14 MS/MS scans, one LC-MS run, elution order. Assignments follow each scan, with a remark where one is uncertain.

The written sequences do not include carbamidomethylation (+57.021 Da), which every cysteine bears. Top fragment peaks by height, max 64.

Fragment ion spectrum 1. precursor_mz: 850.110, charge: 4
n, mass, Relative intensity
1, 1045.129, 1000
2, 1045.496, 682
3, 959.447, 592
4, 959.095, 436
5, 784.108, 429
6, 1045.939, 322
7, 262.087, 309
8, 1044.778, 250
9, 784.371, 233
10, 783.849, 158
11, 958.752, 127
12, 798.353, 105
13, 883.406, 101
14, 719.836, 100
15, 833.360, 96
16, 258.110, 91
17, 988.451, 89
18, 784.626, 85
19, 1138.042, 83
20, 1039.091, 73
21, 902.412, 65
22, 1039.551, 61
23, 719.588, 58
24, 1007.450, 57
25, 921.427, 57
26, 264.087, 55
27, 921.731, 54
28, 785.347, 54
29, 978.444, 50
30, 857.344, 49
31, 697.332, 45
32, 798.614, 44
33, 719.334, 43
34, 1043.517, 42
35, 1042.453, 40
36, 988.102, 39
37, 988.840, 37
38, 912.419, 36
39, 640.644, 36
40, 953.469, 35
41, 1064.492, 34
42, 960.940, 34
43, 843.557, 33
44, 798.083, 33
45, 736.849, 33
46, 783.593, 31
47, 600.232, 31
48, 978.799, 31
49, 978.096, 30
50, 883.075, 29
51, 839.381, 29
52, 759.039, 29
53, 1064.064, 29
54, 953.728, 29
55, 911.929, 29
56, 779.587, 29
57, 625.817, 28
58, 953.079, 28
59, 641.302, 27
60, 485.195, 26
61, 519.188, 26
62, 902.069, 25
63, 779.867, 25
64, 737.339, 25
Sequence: no reliable match

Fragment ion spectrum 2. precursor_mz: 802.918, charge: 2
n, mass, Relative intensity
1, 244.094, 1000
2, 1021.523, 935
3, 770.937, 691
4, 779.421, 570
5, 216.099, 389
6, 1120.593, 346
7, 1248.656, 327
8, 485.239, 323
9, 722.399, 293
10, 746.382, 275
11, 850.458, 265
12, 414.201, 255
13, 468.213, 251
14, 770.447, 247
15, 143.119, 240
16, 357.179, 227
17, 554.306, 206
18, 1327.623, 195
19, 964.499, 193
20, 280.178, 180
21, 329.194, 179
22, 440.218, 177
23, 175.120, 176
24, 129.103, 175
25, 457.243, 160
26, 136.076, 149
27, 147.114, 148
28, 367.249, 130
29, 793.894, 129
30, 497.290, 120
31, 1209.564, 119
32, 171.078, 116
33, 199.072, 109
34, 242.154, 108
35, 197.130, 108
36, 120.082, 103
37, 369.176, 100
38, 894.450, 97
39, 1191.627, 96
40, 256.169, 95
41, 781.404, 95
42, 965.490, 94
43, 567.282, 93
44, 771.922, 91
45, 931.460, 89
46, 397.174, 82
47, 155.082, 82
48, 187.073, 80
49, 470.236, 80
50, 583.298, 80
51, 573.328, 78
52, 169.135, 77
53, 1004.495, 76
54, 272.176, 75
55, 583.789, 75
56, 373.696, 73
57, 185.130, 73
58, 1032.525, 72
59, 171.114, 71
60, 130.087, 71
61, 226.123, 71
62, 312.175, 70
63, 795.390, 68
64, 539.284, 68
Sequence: DQIQRM(ox)NPPKFSK (prob. 90%)
Calculated mass: 1603.8141 Da
Peaks accounted for: 120.082: Imm-F; 129.103: y1-H2O; 130.087: y1-NH3; 147.114: y1; 216.099: a2; 244.094: b2; 357.179: b3; 457.243: a4; 468.213: b4-NH3; 485.239: b4; 964.499: y8; 1032.525: b9-CH4SO; 1120.593: y9; 1248.656: y10

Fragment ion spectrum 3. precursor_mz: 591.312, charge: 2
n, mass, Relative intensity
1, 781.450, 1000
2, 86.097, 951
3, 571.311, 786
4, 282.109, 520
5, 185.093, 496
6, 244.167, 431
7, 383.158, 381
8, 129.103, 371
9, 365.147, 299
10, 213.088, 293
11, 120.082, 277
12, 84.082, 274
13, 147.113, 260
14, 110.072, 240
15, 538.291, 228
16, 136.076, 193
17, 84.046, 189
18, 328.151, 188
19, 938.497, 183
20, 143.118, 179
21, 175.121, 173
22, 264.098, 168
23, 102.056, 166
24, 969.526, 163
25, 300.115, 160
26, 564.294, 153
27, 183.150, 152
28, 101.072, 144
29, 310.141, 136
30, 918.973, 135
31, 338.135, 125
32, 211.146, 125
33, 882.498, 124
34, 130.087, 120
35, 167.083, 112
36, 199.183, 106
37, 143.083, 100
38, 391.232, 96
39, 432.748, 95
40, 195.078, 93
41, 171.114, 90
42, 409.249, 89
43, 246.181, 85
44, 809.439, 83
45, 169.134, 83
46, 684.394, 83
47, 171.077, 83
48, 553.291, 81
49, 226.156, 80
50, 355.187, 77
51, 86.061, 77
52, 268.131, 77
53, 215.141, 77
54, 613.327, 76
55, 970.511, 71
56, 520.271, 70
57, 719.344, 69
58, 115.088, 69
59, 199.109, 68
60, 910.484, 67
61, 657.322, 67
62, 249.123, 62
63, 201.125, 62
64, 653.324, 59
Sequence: DPSTPLPTEPK (prob. 99%)
Calculated mass: 1180.5976 Da
Peaks accounted for: 84.046: Imm-E-H2O; 84.082: Imm-K-NH3; 86.097: Imm-L/I; 102.056: Imm-E; 129.103: y1-H2O; 130.087: y1-NH3; 147.113: y1; 171.114: TP-CO internal; 183.150: PL-CO internal; 185.093: a2; 195.078: b2-H2O; 199.109: TP internal; 211.146: PL internal; 213.088: b2; 226.156: y2-H2O; 244.167: y2; 282.109: b3-H2O; 310.141: PTE-H2O internal; 328.151: PTE internal; 383.158: b4-H2O; 391.232: y7++; 409.249: TPLP internal; 432.748: y8-H2O++; 538.291: PLPTE internal; 571.311: y5; 684.394: y6; 781.450: y7; 882.498: y8; 969.526: y9

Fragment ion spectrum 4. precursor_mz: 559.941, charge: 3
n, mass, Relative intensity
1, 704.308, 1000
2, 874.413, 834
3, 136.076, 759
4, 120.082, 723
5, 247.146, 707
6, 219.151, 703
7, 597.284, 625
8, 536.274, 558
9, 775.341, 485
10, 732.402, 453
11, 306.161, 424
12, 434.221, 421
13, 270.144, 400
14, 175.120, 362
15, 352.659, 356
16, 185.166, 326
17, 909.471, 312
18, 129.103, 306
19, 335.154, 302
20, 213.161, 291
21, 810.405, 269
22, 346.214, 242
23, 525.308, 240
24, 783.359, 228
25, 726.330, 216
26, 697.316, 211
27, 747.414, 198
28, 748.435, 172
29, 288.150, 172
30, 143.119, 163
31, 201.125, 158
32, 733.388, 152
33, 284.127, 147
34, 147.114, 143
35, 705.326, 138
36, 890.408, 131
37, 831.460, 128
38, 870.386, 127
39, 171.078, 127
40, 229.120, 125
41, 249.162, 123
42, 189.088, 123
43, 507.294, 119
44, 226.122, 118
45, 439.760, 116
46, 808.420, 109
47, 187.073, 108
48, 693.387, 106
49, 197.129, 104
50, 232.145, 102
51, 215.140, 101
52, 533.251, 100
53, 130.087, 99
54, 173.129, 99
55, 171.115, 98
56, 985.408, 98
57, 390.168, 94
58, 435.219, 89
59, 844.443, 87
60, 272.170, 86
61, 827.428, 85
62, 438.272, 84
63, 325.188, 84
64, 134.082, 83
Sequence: LPQVSPADSGEYVCR (prob. 99%)
Calculated mass: 1676.7828 Da
Peaks accounted for: 136.076: Imm-Y; 175.120: y1; 284.127: PAD internal; 325.188: PQV internal; 335.154: y2; 434.221: y3; 438.272: b4; 507.294: b5-H2O; 525.308: b5; 597.284: y4; 693.387: b7; 726.330: y5; 783.359: y6; 808.420: b8; 870.386: y7; 985.408: y8
Likely interfering peptide: FVVAPGEDMR [z=2] - 247.146: b2; 306.161: y2; 346.214: b3; 704.308: y6; 775.341: y7; 874.413: y8

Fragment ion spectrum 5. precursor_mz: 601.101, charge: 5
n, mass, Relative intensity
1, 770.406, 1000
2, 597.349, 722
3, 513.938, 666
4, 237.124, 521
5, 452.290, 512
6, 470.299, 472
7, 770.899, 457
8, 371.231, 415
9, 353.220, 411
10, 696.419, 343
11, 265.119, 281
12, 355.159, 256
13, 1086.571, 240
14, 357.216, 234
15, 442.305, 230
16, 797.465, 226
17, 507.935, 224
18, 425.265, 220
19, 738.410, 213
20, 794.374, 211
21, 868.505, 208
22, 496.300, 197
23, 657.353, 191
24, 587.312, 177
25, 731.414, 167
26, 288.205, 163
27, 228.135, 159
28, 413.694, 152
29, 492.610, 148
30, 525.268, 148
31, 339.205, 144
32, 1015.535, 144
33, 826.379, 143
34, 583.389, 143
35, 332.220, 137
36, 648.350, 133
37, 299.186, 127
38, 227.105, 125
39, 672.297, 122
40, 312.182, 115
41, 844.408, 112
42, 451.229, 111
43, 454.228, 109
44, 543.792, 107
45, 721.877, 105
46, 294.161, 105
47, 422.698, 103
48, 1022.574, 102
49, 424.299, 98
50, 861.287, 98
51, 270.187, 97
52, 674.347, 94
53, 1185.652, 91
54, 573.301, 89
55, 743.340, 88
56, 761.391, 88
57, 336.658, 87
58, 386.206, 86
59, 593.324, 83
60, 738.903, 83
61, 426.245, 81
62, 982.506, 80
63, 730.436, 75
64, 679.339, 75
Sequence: IHFHSDSQISDQGFHITYLTSPSDLR (prob. 60%)
Peaks accounted for: 237.124: y4-NH3++; 288.205: y2; 294.161: y5++; 386.206: y3-NH3; 587.312: y5; 674.347: y6
Likely interfering peptide: YTPEQVAM(ox)ATVTALHR [z=3] - 265.119: b2; 425.265: y3; 496.300: y4; 597.349: y5; 696.419: y6; 797.465: y7; 868.505: y8; 1015.535: y9; 1086.571: y10

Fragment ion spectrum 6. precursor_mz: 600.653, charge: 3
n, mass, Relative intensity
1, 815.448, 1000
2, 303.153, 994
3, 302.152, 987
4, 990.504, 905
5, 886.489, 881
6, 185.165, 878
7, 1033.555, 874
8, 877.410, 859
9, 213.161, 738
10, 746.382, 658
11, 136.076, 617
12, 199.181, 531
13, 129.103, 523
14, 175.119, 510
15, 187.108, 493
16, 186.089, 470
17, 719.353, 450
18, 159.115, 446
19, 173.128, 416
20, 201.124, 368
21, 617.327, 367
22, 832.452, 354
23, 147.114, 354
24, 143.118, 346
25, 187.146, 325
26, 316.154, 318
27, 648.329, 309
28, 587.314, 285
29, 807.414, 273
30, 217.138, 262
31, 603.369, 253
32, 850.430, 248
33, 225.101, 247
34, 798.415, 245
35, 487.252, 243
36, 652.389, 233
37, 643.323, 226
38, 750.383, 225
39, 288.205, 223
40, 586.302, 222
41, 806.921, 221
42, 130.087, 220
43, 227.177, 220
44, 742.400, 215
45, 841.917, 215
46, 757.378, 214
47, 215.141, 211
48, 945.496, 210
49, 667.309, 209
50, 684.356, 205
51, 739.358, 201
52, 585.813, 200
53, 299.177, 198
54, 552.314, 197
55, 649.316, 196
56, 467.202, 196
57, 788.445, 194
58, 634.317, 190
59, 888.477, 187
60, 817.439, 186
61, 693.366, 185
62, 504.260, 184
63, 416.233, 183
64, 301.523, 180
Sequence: no reliable match

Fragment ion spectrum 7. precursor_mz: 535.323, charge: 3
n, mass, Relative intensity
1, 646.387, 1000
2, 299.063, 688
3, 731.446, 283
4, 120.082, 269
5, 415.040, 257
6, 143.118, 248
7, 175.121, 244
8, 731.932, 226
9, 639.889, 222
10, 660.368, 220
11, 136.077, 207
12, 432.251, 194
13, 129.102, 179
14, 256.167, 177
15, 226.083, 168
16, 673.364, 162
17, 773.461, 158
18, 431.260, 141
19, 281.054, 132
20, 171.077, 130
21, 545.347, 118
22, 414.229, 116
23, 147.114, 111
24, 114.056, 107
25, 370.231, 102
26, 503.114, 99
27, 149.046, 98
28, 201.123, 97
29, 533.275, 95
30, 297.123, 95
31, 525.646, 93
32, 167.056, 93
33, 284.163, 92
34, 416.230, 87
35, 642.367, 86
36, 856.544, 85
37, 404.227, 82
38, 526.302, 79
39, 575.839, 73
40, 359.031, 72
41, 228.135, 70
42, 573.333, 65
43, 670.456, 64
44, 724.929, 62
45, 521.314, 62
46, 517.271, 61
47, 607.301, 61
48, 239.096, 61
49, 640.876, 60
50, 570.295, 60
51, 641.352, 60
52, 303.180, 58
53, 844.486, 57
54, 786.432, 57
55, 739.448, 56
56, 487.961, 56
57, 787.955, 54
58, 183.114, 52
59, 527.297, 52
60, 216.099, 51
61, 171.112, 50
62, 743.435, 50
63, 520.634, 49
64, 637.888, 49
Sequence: no confident match

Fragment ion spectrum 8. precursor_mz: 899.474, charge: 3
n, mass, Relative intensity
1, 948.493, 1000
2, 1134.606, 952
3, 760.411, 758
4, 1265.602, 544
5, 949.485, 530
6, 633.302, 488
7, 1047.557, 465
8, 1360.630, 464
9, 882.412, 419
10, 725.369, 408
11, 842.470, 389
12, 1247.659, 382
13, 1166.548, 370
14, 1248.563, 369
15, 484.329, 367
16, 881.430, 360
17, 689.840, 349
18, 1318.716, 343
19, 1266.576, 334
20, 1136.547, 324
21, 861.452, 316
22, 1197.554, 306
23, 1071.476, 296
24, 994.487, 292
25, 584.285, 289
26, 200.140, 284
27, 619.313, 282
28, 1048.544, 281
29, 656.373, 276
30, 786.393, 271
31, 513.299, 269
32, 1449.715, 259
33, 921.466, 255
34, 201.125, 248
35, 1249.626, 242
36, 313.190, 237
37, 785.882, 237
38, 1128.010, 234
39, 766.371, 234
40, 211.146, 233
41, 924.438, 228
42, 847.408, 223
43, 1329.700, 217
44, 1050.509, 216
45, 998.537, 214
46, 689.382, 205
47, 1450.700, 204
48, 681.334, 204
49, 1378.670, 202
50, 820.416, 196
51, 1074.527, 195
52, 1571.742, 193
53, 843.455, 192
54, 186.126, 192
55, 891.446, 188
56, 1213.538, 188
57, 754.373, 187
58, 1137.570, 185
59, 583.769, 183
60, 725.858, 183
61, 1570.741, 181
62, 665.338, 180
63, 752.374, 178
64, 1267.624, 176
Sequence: GANPGFHEAIGDVLALSVSTPEHLHK (prob. 90%)
Calculated mass: 2695.3718 Da
Peaks accounted for: 583.769: b12++; 633.302: b13++; 681.334: b14-NH3++; 689.840: b14++; 725.369: b15++; 760.411: y6; 843.455: y7-H2O; 861.452: y7; 948.493: y8; 994.487: b10; 1047.557: y9; 1134.606: y10; 1247.659: y11; 1248.563: b13-NH3; 1265.602: b13; 1318.716: y12; 1378.670: b14; 1449.715: b15

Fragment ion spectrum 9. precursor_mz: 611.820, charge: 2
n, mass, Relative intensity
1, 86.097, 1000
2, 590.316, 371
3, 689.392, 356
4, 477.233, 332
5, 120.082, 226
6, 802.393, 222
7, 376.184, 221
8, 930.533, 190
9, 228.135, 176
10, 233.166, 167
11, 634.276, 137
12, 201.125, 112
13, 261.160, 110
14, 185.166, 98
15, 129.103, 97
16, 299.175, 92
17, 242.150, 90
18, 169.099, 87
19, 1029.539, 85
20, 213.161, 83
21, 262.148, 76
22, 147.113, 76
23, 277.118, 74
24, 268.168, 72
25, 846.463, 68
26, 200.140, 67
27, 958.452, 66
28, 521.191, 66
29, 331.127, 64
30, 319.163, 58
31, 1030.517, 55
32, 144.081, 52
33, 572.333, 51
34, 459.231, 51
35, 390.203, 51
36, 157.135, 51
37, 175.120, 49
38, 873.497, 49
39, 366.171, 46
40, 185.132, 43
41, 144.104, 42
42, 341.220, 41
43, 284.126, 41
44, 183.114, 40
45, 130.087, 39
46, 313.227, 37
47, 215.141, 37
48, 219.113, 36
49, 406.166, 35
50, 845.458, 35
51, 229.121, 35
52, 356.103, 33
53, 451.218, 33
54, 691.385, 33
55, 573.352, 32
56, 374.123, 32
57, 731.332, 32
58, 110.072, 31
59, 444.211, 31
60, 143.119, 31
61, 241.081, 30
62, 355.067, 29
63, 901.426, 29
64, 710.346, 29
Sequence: none found

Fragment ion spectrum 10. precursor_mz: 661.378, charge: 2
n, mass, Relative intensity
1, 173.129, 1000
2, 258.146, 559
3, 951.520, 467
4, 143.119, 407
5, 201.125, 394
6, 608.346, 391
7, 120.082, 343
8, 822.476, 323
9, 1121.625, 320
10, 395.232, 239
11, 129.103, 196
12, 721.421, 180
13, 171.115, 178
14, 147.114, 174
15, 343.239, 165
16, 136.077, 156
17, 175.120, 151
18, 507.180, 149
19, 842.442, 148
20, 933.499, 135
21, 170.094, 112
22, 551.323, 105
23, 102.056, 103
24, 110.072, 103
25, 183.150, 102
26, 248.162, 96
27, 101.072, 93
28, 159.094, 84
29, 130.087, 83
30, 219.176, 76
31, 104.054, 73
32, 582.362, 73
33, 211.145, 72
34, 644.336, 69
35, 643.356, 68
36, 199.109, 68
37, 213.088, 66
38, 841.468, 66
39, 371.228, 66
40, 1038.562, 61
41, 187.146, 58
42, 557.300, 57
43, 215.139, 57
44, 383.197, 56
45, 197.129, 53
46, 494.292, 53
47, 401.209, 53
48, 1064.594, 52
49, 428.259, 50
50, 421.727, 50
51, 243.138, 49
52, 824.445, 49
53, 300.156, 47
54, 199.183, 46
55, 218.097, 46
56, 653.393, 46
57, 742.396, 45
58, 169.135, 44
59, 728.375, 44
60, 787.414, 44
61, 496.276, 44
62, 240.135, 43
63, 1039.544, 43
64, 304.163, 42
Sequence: TIADSLINSFLK (prob. 90%)
Calculated mass: 1320.7289 Da
Peaks accounted for: 120.082: Imm-F; 129.103: y1-H2O; 130.087: y1-NH3; 147.114: y1; 187.146: a2; 197.129: b2-H2O; 215.139: b2; 383.197: b4-H2O; 401.209: b4; 494.292: y4; 608.346: y5; 721.421: y6

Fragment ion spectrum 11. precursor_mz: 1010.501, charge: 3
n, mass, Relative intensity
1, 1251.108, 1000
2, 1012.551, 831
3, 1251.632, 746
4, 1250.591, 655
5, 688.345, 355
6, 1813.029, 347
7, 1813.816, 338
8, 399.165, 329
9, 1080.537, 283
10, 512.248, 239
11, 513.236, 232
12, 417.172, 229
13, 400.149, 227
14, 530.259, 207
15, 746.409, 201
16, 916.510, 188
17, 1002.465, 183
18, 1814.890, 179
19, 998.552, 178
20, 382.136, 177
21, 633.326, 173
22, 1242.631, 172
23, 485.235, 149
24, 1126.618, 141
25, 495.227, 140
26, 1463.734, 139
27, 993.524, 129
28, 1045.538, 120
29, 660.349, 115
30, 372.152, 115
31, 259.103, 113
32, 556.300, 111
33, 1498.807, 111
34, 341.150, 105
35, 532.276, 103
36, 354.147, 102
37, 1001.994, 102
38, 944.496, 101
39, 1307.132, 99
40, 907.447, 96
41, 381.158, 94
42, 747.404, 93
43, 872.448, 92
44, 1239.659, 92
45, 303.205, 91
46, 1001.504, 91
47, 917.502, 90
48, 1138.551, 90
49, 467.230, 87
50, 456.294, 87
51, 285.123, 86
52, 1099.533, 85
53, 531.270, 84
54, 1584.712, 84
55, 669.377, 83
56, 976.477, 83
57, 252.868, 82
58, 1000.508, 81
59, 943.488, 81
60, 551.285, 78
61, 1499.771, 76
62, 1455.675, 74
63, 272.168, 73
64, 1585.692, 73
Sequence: SGNSALPQDPLHPGCPENLEGILTNDVGK (prob. 90%)
Calculated mass: 3028.4560 Da
Peaks accounted for: 259.103: b3; 303.205: y3; 399.165: b5-H2O; 400.149: b5-NH3; 417.172: b5; 512.248: b6-H2O; 513.236: b6-NH3; 530.259: b6; 532.276: y5; 551.285: PQDPL internal; 633.326: y6; 688.345: PQDPLH internal; 746.409: y7; 916.510: y9; 1045.538: y10; 1080.537: b11; 1250.591: y23++; 1307.132: y24++

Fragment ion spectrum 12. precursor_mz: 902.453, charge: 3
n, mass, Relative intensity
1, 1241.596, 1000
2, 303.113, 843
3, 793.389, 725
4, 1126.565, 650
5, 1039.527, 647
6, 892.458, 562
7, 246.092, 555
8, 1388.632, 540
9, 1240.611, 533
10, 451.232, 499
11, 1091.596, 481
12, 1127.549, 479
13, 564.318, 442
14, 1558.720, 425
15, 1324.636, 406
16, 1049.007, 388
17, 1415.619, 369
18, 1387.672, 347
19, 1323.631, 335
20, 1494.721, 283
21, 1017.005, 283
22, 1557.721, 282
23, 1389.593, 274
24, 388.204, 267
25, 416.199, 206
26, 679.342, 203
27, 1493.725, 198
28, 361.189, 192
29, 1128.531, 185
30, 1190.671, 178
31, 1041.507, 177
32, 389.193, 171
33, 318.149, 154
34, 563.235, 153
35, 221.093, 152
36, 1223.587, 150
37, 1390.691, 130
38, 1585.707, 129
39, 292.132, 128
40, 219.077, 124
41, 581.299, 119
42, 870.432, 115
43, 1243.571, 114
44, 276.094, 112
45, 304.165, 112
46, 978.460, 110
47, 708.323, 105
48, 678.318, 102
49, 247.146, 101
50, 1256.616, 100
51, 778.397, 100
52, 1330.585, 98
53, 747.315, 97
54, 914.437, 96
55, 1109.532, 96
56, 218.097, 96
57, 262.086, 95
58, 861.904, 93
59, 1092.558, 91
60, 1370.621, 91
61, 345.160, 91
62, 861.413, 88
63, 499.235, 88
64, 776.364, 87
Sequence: YGAFGLPITVAHVDGQTHM(ox)LFGSDR (prob. 60%)
Peaks accounted for: 221.093: b2; 292.132: b3; 978.460: y8; 1049.007: y19++; 1127.549: b21-H2O++

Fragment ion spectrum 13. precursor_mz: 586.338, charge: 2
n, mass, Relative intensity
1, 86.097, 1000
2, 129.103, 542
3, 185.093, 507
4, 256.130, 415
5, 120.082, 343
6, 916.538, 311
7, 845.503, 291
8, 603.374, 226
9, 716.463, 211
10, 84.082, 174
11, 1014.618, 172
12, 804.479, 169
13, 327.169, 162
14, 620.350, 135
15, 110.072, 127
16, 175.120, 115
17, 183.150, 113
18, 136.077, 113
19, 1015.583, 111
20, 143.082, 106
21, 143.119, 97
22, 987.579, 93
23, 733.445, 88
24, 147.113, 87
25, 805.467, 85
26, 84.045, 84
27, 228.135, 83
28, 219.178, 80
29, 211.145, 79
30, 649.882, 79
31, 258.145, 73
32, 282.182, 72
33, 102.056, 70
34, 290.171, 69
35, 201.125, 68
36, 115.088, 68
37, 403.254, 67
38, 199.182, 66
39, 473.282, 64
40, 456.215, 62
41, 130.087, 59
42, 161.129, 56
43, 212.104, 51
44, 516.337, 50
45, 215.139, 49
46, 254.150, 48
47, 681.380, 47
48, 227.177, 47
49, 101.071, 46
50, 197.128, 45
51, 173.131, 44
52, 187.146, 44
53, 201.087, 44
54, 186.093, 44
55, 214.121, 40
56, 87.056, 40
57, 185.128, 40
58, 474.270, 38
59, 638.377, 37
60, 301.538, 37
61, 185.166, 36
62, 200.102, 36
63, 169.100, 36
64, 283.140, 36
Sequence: TAGPELGSRRK (prob. 90%)
Calculated mass: 1170.6469 Da
Peaks accounted for: 84.045: Imm-E-H2O; 84.082: Imm-K-NH3; 86.097: Imm-L/I; 102.056: Imm-E; 129.103: y1-H2O; 130.087: y1-NH3; 147.113: y1; 212.104: b3-H2O; 258.145: LGS internal; 327.169: b4; 456.215: b5; 603.374: y5; 716.463: y6; 845.503: y7

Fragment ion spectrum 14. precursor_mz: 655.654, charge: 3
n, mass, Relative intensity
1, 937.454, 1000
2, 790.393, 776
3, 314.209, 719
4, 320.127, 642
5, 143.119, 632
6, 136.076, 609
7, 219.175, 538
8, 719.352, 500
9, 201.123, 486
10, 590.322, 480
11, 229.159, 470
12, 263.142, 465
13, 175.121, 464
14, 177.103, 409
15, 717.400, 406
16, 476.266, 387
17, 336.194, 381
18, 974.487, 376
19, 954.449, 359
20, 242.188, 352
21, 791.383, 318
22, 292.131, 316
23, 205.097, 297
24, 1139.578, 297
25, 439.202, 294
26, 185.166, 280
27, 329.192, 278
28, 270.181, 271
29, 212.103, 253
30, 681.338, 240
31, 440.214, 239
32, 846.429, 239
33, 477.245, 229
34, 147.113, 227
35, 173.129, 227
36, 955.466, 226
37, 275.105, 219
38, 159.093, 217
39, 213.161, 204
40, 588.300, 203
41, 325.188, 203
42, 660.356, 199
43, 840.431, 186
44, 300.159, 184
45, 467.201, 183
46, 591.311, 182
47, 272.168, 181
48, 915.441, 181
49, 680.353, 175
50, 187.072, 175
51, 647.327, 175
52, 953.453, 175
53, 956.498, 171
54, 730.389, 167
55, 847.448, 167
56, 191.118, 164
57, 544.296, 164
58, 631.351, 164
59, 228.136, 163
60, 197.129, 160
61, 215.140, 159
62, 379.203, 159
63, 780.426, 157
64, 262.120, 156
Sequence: GFFNYQASIFAENFGPR (prob. 99%)
Calculated mass: 1963.9217 Da
Peaks accounted for: 136.076: Imm-Y; 175.121: y1; 177.103: a2; 205.097: b2; 272.168: y2; 329.192: y3; 476.266: y4; 719.352: y6; 790.393: y7; 937.454: y8; 954.449: y16++

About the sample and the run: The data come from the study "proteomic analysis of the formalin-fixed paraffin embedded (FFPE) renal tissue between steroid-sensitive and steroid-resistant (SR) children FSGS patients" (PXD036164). Species of origin: Homo sapiens. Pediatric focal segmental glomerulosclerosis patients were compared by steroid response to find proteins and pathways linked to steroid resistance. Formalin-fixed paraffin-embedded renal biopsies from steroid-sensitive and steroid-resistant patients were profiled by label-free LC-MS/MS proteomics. Protease: trypsin. Recorded with HCD fragmentation (instrument: Q Exactive HF).